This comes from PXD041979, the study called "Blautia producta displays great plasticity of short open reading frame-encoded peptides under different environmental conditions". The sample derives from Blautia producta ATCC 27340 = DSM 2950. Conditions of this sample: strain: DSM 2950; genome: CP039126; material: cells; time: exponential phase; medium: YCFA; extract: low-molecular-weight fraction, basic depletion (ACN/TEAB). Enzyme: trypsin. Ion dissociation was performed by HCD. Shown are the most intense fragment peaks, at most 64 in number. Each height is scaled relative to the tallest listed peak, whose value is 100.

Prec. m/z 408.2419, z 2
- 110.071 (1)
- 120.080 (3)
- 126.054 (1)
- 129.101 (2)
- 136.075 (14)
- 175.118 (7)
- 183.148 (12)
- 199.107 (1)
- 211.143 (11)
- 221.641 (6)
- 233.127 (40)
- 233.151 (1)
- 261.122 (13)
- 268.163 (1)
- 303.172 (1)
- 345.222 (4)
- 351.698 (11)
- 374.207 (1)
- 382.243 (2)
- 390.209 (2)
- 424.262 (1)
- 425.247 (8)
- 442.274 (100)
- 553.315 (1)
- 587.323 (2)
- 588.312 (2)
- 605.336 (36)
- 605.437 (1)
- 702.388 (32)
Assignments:
- y1 +R, 175.118
- y3 +GL, 345.222
- y4 +P, 442.274
- y4++, 221.641
- y5 +Y, 605.336
- y5++, 303.172
- y6 +P, 702.388
- y6++, 351.698
- b2 +LP, 211.143
- b3 +Y, 374.207
- y4-H2O, 424.262
- y4-NH3, 425.247
- y5-NH3, 588.312
- a2, 183.148
- internal-PY-CO, 233.127
- internal-PY, 261.122
- internal-PGL, 268.163
- Imm-Y, 136.075
Interpretation: LPYPGLR
Assignment confidence: very high, 99%
Modified residues: none
Monoisotopic mass: 814.4701 Da
Precursor mass error: -1.1 ppm
Matched intensity: 95%
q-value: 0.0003
Source protein: Uncharacterized protein (GXM18_27270, A0ABX6JHK3)
Protein positions: 7-13